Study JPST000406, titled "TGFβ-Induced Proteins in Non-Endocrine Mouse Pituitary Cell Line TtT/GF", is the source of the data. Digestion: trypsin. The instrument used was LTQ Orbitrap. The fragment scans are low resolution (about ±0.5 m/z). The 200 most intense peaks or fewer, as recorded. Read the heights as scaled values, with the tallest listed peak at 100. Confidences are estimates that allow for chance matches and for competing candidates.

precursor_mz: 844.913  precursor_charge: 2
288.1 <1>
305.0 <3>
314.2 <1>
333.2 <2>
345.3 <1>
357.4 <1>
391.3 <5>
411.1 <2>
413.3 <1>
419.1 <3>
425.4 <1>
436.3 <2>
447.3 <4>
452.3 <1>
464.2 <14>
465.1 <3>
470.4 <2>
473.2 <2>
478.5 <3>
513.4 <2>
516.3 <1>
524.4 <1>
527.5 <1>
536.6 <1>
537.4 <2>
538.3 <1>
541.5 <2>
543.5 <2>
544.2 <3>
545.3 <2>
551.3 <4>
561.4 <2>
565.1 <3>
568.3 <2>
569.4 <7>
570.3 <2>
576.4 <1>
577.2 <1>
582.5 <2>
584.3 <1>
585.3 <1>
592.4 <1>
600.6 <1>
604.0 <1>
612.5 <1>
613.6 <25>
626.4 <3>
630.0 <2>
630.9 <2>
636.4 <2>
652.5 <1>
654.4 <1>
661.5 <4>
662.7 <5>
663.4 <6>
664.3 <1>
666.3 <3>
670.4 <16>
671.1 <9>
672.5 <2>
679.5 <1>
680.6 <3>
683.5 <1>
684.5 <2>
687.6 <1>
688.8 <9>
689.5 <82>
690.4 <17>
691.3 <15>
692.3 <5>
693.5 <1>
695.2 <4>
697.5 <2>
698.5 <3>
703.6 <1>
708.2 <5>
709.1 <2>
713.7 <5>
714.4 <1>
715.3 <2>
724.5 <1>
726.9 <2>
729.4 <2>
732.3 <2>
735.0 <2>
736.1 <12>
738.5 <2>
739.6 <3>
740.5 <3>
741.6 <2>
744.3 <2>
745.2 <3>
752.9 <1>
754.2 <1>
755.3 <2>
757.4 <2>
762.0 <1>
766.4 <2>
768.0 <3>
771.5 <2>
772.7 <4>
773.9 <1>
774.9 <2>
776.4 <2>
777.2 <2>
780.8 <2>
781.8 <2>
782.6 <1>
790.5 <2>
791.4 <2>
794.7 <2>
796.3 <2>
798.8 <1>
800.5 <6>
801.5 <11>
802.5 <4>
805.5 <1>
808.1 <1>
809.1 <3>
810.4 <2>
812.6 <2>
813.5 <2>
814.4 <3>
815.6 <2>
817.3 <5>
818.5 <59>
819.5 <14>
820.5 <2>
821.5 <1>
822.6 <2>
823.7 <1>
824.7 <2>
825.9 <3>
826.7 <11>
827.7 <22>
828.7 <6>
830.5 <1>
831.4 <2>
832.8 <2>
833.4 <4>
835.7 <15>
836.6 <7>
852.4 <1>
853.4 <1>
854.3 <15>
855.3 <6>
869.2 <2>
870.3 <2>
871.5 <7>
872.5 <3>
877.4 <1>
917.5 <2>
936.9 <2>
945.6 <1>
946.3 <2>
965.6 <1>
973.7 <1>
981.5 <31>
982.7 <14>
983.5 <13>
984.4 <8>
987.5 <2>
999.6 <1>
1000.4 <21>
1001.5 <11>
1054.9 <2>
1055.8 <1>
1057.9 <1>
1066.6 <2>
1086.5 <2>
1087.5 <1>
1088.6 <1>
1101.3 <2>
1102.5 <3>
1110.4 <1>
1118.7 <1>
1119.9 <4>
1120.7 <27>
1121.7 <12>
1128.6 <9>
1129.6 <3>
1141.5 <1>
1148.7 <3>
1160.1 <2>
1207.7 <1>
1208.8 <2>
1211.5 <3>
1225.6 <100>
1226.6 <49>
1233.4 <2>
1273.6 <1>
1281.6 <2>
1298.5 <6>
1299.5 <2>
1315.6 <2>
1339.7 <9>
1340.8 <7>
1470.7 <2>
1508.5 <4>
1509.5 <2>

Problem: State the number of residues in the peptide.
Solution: Residues: 14.

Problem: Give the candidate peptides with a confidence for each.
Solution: FAMNPFYEPNSPIR(+6)
Estimated confidence: 0.99

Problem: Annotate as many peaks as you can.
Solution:
y10	1225.6
y6	689.5
y7	818.5
y10 13C	1226.6
y8	981.5
y10++	613.6
b8	1000.4
y6 13C	690.4
y11++	670.4
b7-NH3	854.3
precursor-H2O++	835.7
y8 13C	982.7
b4	464.2
y7 13C	819.5
b8-NH3	983.5
y12++	736.1
b8 13C	1001.5
y11	1339.7
y9	1128.6
b8-NH3 13C	984.4
b7	871.5
y11 13C	1340.8
b11	1298.5
b7-NH3 13C	855.3
y7-H2O	800.5
y3	391.3
b4-NH3	447.3
y9 13C	1129.6
b5-NH3	544.2
b7 13C	872.5
b4 13C	465.1
b10	1211.5
y4	478.5
y6-NH3	672.5
b11 13C	1299.5
y12	1470.7
a4	436.3